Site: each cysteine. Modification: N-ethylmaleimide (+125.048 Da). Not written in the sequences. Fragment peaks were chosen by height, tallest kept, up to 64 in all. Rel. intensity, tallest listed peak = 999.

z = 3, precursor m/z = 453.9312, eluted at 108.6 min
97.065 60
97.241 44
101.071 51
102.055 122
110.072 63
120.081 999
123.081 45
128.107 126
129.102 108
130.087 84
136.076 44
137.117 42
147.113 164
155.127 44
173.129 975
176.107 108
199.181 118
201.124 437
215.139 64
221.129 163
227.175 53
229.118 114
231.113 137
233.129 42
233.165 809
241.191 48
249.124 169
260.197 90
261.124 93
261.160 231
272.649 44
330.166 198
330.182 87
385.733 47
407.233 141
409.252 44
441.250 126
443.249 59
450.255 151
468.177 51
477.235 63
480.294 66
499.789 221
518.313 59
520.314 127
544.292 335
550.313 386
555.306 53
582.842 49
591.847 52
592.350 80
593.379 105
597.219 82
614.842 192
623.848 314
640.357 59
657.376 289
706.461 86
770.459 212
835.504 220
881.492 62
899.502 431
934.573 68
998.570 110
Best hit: IFTVEILHM[Oxidation]IK
Match probability: 0.99
Cleavages seen: 10 of 10
Protein: Signal recognition particle subunit SRP68 (Srp68, Q9VSS2)
Residues: 28-38
Identified fragments:
m/z 120.081: imm F
m/z 173.129: internal-TV-CO
m/z 233.165: a2
m/z 201.124: internal-TV
m/z 899.502: y7
m/z 550.313: y9^2
m/z 544.292: y4
m/z 623.848: y10^2
m/z 657.376: y5
m/z 261.160: b2
m/z 499.789: y8^2
m/z 835.504: y7-CH4SO
m/z 770.459: y6
m/z 330.166: internal-TVE
m/z 614.842: y10-H2O^2
m/z 249.124: internal-FT
m/z 147.113: y1
m/z 221.129: internal-FT-CO
m/z 450.255: y7^2
m/z 407.233: y3
m/z 231.113: internal-FT-H2O
m/z 441.250: y7-H2O^2
m/z 102.055: imm E
m/z 199.181: internal-IL-CO
m/z 229.118: internal-VE
m/z 998.570: y8
m/z 129.102: y1-H2O
m/z 593.379: y5-CH4SO
m/z 260.197: y2
m/z 706.461: y6-CH4SO
m/z 130.087: y1-NH3
m/z 934.573: y8-CH4SO
m/z 480.294: y4-CH4SO
m/z 477.235: internal-FTVE
m/z 110.072: imm H
m/z 881.492: y7-H2O
m/z 443.249: internal-TVEI
m/z 518.313: y9-CH4SO^2
m/z 227.175: internal-IL
m/z 591.847: y10-CH4SO^2
m/z 385.733: y6^2
m/z 272.649: y4^2

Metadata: Sampled organism(s): Drosophila melanogaster. The sample: strain: S2R+; material: cells; silac mix: Hakai knockdown (heavy) vs lacZ control knockdown (light), forward. The protease used was trypsin. The fragmentation method was HCD, and the measurements were made on Q Exactive Plus.